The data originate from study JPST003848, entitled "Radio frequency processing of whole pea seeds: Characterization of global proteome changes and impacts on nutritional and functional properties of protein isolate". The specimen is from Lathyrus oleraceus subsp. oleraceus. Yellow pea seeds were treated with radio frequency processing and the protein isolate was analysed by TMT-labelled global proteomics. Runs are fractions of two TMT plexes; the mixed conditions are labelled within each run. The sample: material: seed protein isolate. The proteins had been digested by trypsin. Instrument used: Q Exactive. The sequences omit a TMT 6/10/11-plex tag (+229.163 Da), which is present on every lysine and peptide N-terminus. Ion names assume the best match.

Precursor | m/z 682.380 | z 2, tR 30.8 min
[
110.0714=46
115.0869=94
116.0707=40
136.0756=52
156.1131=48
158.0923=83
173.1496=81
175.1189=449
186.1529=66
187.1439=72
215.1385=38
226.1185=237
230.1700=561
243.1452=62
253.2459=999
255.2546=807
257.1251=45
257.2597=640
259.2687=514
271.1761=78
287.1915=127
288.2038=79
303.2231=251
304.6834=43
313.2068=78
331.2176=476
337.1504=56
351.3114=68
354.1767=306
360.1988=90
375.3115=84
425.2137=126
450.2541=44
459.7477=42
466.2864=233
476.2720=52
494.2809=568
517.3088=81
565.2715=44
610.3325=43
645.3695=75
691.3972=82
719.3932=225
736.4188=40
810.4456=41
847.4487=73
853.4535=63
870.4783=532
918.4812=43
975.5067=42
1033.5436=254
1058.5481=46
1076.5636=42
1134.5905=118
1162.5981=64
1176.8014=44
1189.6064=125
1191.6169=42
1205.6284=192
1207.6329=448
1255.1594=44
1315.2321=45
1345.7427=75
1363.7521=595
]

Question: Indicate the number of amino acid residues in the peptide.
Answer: It contains 10 residues.

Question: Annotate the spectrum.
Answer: 175.1189 [y(1)], 288.2038 [y(2)], 517.3088 [y(5)], 645.3695 [y(6)], 870.4783 [y(8)], 1033.5436 [y(9)], 331.2176 [b(1)], 494.2809 [b(2)], 719.3932 [b(4)], 847.4487 [b(5)], 918.4812 [b(6)], 975.5067 [b(7)], 1076.5636 [b(8)], 158.0923 [y(1)-NH3], 271.1761 [y(2)-NH3], 853.4535 [y(8)-NH3], 476.2720 [b(2)-H2O], 1058.5481 [b(8)-H2O], 303.2231 [a(1)], 466.2864 [a(2)], 691.3972 [a(4)], 1363.7521 [p], 257.1251 [int(QAG)], 354.1767 [int(PQQ)], 425.2137 [int(PQQA)], 136.0756 [imm(Y)], 230.1700 [tag ion]

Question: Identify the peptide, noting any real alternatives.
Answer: TYPQQAGTIR
Conf.: near certain, 99%
Alternatives: none close